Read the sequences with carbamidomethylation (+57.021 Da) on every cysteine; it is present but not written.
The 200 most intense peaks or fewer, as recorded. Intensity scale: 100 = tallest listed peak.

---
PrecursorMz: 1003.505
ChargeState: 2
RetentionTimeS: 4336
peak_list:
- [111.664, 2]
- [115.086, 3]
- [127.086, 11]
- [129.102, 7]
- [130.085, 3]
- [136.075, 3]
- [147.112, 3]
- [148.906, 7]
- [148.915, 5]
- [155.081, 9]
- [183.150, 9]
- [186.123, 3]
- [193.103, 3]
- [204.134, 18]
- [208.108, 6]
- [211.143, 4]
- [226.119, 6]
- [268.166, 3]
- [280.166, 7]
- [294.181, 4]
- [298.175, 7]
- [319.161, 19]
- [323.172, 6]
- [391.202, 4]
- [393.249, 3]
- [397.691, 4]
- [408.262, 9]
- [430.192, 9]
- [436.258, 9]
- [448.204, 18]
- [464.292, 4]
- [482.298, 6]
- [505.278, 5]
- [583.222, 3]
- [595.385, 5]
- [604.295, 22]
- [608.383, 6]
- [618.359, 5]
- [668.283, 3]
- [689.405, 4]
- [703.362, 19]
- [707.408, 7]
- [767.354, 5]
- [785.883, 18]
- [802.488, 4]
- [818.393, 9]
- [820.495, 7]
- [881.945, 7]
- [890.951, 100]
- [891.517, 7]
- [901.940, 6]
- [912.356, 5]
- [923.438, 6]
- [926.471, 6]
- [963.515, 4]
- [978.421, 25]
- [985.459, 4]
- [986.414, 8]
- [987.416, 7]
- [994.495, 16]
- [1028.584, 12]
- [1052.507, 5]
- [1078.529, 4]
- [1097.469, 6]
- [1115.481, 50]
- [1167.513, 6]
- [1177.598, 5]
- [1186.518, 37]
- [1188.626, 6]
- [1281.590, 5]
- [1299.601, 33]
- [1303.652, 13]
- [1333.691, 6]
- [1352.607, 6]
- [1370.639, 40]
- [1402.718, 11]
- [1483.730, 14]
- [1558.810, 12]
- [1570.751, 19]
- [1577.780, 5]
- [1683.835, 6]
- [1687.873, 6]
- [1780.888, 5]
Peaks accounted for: {"890.95": "y17++", "1115.48": "y10", "1370.64": "y13", "1186.52": "y11", "1299.60": "y12", "978.42": "y9", "604.30": "y6", "1570.75": "y15", "319.16": "y3", "703.36": "y7", "448.20": "y4", "785.88": "y15++", "204.13": "y2", "994.50": "p-H2O++", "1483.73": "y14", "1303.65": "b13", "1558.81": "b16", "1028.58": "b11", "1402.72": "b14", "127.09": "a2", "155.08": "b2", "818.39": "y8", "408.26": "a5", "430.19": "y4-H2O", "183.15": "int. PL-CO", "436.26": "b5", "707.41": "b8", "881.95": "y17-H2O++", "280.17": "int. PLS-H2O", "820.50": "b9", "298.18": "int. PLS", "129.10": "y1-H2O", "482.30": "int. PLSLA", "208.11": "b3-H2O", "901.94": "b18++", "226.12": "b3", "926.47": "y18++", "1683.84": "y16", "1097.47": "y10-H2O", "1188.63": "b12", "323.17": "b4", "505.28": "b6-H2O", "595.39": "int. PLSLAL", "1780.89": "y17", "618.36": "b7-H2O", "1281.59": "y12-H2O", "211.14": "int. PL", "689.41": "b8-H2O", "802.49": "b9-H2O", "147.11": "y1", "186.12": "y2-H2O", "130.09": "y1-NH3"}
Sequences that fit:
1) GPAPLSLALAHCDVGVEDGK (prob. 99%)
Calculated mass: 2004.9939 Da
Share of listed intensity explained: 83%
Backbone bonds with an ion: 17 of 19
Stretches of unproven order: G1-P2, G15-V16

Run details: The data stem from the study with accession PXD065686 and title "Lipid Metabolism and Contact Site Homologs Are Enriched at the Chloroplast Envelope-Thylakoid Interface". The sample is from Lathyrus oleraceus. Conditions of this sample: material: chloroplast membrane fraction; extract: sucrose gradient membrane fraction, in-gel tryptic digest. The peptides result from digestion with trypsin. Measurements were performed with Orbitrap Eclipse as the instrument.